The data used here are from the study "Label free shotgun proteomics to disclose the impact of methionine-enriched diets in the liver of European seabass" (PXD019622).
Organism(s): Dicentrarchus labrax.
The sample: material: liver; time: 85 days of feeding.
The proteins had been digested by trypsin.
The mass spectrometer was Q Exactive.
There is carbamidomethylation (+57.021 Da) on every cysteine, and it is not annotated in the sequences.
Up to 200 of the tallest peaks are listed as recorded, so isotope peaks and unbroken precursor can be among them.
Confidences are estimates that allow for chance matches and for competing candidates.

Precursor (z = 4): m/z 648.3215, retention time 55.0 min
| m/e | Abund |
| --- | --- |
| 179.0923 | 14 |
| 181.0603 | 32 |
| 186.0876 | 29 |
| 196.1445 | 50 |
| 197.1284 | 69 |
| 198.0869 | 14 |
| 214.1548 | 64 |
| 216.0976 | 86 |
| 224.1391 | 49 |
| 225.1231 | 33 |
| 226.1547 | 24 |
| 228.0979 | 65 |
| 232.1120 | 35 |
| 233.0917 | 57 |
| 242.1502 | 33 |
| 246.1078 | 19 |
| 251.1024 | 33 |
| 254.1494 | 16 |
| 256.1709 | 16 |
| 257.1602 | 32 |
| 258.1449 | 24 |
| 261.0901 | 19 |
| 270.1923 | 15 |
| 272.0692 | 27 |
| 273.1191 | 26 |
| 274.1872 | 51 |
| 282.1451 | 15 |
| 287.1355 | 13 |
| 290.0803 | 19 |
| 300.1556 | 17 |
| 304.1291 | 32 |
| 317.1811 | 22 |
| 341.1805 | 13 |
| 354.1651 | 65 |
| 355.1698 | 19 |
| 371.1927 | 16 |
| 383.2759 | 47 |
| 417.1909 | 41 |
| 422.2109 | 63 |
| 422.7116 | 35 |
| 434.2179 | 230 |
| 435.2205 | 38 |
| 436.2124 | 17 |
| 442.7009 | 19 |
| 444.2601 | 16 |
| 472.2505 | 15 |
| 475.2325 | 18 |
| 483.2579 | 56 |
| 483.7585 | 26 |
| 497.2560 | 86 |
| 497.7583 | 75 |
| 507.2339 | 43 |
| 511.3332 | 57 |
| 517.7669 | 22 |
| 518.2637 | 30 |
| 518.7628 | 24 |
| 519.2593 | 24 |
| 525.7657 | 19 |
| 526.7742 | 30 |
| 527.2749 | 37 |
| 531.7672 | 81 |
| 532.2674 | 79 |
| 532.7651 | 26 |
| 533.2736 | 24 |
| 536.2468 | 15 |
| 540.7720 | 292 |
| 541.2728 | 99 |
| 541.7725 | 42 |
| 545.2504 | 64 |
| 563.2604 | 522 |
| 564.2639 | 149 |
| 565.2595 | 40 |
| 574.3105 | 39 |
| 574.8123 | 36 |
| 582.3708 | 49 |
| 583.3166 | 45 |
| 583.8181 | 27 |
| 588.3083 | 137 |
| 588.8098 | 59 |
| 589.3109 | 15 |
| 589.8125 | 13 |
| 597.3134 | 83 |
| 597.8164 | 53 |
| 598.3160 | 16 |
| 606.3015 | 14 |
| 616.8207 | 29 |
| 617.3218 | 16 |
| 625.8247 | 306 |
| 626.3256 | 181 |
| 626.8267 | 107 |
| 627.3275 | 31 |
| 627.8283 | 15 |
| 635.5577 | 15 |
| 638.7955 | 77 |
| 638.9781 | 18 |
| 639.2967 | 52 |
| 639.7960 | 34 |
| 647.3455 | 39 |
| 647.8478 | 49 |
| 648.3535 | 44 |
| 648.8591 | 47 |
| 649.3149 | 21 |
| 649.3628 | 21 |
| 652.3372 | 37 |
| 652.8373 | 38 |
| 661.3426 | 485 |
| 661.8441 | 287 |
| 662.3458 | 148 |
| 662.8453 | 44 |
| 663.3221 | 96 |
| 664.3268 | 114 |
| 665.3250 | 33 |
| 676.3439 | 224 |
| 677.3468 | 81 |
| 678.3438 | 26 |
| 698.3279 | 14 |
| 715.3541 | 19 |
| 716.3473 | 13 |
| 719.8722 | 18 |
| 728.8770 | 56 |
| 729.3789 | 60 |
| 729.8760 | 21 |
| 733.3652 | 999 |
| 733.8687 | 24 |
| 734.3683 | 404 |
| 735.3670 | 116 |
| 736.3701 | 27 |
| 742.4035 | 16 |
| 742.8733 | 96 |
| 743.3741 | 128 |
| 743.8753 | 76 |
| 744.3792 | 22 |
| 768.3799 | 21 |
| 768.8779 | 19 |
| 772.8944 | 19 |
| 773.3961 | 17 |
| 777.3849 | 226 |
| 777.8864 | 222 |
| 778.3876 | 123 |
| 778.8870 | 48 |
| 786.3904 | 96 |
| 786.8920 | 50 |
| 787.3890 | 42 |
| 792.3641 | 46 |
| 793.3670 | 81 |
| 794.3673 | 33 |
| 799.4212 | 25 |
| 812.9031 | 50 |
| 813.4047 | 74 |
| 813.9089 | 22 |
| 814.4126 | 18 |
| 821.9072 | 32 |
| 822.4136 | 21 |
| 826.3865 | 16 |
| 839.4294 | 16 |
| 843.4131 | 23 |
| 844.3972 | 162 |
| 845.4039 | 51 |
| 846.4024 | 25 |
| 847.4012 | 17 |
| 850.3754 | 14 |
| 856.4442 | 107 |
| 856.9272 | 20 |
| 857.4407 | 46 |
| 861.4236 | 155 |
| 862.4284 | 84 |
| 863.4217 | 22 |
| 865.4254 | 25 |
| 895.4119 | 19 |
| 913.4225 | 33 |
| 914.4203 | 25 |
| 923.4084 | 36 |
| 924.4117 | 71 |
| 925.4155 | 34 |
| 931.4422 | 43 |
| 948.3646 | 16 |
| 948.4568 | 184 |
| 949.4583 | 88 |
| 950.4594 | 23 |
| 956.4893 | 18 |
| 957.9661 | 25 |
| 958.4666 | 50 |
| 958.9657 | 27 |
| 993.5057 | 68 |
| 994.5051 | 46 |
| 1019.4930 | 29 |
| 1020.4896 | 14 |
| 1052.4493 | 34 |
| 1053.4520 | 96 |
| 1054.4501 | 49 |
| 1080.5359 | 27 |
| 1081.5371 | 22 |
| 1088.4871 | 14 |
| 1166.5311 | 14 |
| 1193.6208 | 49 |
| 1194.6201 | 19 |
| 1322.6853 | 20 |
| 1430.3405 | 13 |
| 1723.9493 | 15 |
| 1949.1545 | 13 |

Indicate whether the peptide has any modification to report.
The answer is no.

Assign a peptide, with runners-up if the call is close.
  RILQACGGHSIGAYSASQGIECVR: 99%

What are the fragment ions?
- y2, 274.1872
- y3, 434.2179
- y4, 563.2604
- y5, 676.3439
- y6, 733.3652
- y7, 861.4236
- y8, 948.4568
- y9, 1019.4930
- b2, 270.1923
- b3, 383.2759
- b4, 511.3332
- b4^2, 256.1709
- b5, 582.3708
- b6, 742.4035
- b7, 799.4212
- b8, 856.4442
- b9, 993.5057
- b9^2, 497.2560
- b10, 1080.5359
- b10^2, 540.7720
- b11, 1193.6208
- b11^2, 597.3134
- b12^2, 625.8247
- b13^2, 661.3426
- b14^2, 742.8733
- b15^2, 786.3904
- b16^2, 821.9072
- b17^2, 865.4254
- b19^2, 957.9661
- b19^3, 638.9781
- y2-NH3, 257.1602
- y3-NH3, 417.1909
- y4-H2O, 545.2504
- y6-H2O, 715.3541
- y7-H2O, 843.4131
- y7-NH3, 844.3972
- y7-H2O^2, 422.2109
- b10-H2O^2, 531.7672
- b11-H2O^2, 588.3083
- b12-H2O^2, 616.8207
- b13-H2O^2, 652.3372
- b15-H2O^2, 777.3849
- b16-H2O^2, 812.9031
- internal QG, 186.0876
- internal SQ-H2O, 198.0869
- internal LQ-CO, 214.1548
- internal SQ, 216.0976
- internal SAS-H2O, 228.0979
- internal YS-H2O, 233.0917
- internal LQ, 242.1502
- internal SAS, 246.1078
- internal YS, 251.1024
- internal SIG, 258.1449
- internal EC-H2O, 272.0692
- internal SQG, 273.1191
- internal GIE-H2O, 282.1451
- internal ASQ, 287.1355
- internal EC, 290.0803
- internal GIE, 300.1556
- y7-H2O^2 13C, 422.7116
- y3 13C, 435.2205
- b9^2 13C, 497.7583
- b10-H2O^2 13C, 532.2674
- b10-H2O^2 13C2, 532.7651
- b10^2 13C, 541.2728
- b10^2 13C2, 541.7725
- y4 13C, 564.2639
- b11-H2O^2 13C, 588.8098
- b11-H2O^2 13C2, 589.3109
- b11-H2O^2 13C3, 589.8125
- b11^2 13C, 597.8164
- b11^2 13C2, 598.3160
- b12-H2O^2 13C, 617.3218
- b12^2 13C, 626.3256
- b12^2 13C2, 626.8267
- b12^2 13C3, 627.3275
- b13-H2O^2 13C, 652.8373
- b13^2 13C, 661.8441
- b13^2 13C2, 662.3458
- b13^2 13C3, 662.8453
- y5 13C, 677.3468
- y5 13C2, 678.3438
- y6 13C, 734.3683
- y6 13C2, 735.3670
- y6 13C3, 736.3701
- b14^2 13C, 743.3741
- b14^2 13C2, 743.8753
- b14^2 13C3, 744.3792
- b15-H2O^2 13C, 777.8864
- b15-H2O^2 13C2, 778.3876
- b15-H2O^2 13C3, 778.8870
- b15^2 13C, 786.8920
- b15^2 13C2, 787.3890
- b16-H2O^2 13C, 813.4047
- b16-H2O^2 13C2, 813.9089
- b16-H2O^2 13C3, 814.4126
- b16^2 13C, 822.4136
- y7-NH3 13C, 845.4039
- y7-NH3 13C2, 846.4024
- y7-NH3 13C3, 847.4012
- b8 13C, 857.4407
- y7 13C, 862.4284
- y8 13C, 949.4583
- y8 13C2, 950.4594
- b19^2 13C, 958.4666
- b19^2 13C2, 958.9657
- b9 13C, 994.5051
- y9 13C, 1020.4896
- b10 13C, 1081.5371
- b11 13C, 1194.6201

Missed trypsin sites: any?
n = 1; after R1.